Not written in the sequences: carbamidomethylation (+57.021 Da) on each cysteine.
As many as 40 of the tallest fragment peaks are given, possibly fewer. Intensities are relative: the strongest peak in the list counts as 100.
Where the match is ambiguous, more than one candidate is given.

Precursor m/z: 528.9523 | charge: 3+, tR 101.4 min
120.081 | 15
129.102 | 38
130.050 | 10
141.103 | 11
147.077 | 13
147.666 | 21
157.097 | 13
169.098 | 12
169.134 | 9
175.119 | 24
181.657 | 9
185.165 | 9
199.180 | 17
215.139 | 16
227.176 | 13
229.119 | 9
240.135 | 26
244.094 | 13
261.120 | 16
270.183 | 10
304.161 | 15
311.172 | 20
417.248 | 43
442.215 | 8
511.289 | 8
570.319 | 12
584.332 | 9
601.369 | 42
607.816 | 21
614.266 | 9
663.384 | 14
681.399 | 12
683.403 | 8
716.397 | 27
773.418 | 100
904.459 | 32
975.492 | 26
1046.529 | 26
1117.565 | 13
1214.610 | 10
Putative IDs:
1. GVLTPAAAMGDALLER (prob. 99%)
Modified residues: none | Error: +0.6 ppm | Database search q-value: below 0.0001 | From protein: Putative trans-acting enoyl reductase Rv2449c (Rv2449c, O53176) | Protein's organism: Mycobacterium tuberculosis
Marked peaks:
mz,ion
129.102,a2
141.103,int PA-CO
157.097,b2
169.098,int PA
175.119,y1
199.180,int LL-CO
215.139,int LT
227.176,int LL
240.135,int PAA
244.094,int GDA
270.183,b3
304.161,y2
311.172,int PAAA
417.248,y3
442.215,int PAAAM
601.369,y5
607.816,y12++
663.384,b8-H2O
681.399,b8
716.397,y6
773.418,y7
904.459,y8
975.492,y9
1046.529,y10
1117.565,y11
1214.610,y12

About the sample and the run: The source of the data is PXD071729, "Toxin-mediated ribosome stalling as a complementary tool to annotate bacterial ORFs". The biological material was derived from Mycobacterium tuberculosis H37Rv. The peptides result from digestion with trypsin. Note that the instrument was Orbitrap Eclipse.